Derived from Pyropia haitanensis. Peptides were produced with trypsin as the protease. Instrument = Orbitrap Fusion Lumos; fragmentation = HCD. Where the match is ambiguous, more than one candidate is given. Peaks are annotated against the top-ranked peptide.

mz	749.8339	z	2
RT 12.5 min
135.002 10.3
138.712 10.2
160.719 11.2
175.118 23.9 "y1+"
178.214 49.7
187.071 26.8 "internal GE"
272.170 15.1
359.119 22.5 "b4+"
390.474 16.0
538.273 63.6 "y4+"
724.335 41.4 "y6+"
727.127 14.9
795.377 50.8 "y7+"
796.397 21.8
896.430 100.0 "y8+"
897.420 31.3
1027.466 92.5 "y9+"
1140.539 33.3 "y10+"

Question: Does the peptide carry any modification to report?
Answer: No modifications to list.

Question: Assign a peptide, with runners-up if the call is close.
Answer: GDGEIMTAGEPEHR
ID confidence: high

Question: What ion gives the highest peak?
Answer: m/z: 896.430 | Ion: y8+ | Description: the last 8 residues (TAGEPEHR), charge 1+

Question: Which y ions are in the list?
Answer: y1, y4, y6, y7, y8, y9 and y10.